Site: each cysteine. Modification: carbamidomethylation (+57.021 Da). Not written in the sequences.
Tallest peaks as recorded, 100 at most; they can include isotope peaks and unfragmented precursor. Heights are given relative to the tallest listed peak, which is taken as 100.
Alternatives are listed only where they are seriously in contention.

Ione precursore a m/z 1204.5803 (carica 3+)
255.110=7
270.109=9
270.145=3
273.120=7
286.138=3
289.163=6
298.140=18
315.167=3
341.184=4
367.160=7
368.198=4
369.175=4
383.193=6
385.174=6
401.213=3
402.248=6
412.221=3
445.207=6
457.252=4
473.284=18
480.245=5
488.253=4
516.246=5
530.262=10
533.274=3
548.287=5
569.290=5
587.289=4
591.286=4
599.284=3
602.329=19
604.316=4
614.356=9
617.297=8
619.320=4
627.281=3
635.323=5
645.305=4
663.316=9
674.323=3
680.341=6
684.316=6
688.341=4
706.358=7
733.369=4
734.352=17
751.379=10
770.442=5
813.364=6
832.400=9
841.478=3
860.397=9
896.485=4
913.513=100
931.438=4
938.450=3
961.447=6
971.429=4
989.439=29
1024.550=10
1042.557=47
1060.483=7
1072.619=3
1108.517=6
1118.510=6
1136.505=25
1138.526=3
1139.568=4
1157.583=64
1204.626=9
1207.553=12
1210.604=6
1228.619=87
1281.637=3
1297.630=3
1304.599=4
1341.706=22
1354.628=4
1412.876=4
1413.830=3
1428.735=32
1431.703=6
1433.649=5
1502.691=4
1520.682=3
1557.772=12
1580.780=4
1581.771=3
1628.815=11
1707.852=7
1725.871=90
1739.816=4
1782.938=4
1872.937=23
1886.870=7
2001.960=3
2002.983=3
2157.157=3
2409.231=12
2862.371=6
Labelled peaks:
- 289.163: y2+
- 402.248: y3+
- 473.284: y4+
- 602.329: y5+
- 913.513: y8+
- 1042.557: y9+
- 1157.583: y10+
- 1228.619: y11+
- 1341.706: y12+
- 1428.735: y13+
- 1557.772: y14+
- 1628.815: y15+
- 1725.871: y16+
- 1872.937: y17+
- 273.120: b3+
- 533.274: b5+
- 680.341: b6+
- 751.379: b7+
- 1739.816: b16+
- 1886.870: b17+
- 896.485: y8-NH3+
- 1024.550: y9-H2O+
- 1139.568: y10-H2O+
- 1210.604: y11-H2O+
- 706.358: y13-NH3++
- 1707.852: y16-H2O+
- 255.110: b3-H2O+
- 369.175: b4-NH3+
- 516.246: b5-NH3+
- 663.316: b6-NH3+
- 733.369: b7-H2O+
- 734.352: b7-NH3+
- 270.109: int PGD
- 298.140: int PAE
- 315.167: int NSL
- 383.193: int PGDL
- 385.174: int PAES
- 445.207: int EFPA
- 530.262: int PGDLF
- 617.297: int PGDLFS
Peptide matches: {"ANSLFFAPGDLFSGWEFPAESLADEPTIEALNR": "firm"}
Mods: none | Calculated mass: 3610.7256 Da | Explained intensity: 69% | Bond coverage: 18 of 32 | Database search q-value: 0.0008 | Organism: Streptomyces rimosus | Neutral mass: 3610.719 Da

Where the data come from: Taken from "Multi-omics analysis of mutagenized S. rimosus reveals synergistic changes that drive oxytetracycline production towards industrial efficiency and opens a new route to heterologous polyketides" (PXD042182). Species of origin: Streptomyces rimosus subsp. rimosus. Sample details: material: cells. The digestion used trypsin. Instrument: Q Exactive HF. Peaks come from MaxQuant's processed lists, in which most multiply charged fragments are given as 1+.